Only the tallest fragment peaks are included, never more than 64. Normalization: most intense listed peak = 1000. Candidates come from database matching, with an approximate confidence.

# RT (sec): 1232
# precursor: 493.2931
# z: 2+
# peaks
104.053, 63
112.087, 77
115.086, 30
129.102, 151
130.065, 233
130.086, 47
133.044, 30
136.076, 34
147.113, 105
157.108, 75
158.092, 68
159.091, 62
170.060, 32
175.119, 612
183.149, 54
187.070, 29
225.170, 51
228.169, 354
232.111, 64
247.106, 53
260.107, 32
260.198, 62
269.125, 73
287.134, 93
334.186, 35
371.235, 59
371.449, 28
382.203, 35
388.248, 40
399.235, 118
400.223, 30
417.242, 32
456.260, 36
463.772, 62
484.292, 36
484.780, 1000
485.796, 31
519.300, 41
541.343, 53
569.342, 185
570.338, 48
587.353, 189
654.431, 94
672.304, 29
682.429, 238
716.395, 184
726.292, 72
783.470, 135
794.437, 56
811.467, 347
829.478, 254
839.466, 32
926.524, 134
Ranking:
1. RIEGLIER, 99%
Backbone bonds with an ion: 7 of 7
Measured neutral mass: 984.572 Da
Order not shown by the fragments: none
Peak assignments: 112.087: imm R-NH3, 157.108: y1-H2O+, 158.092: y1-NH3+, 175.119: y1+, 187.070: int(EG), 287.134: y2-NH3+, 371.235: a3+, 382.203: b3-NH3+, 399.235: b3+, 400.223: y3-NH3+, 417.242: y3+, 456.260: b4+, 484.292: precursor-H2O++, 484.780: precursor-NH3++, 541.343: a5+, 569.342: b5+, 587.353: y5+, 654.431: a6+, 682.429: b6+, 716.395: y6+, 783.470: a7+, 794.437: b7-NH3+, 811.467: b7+, 829.478: y7+

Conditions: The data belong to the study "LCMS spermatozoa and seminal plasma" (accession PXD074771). This sample is of Equus caballus origin. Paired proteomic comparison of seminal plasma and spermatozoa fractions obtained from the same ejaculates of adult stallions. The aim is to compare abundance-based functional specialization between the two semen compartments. Sample details: material: spermatozoa (semen pellet). Protease for the digest: trypsin. Precursors were fragmented using HCD; instrument: Q Exactive HF.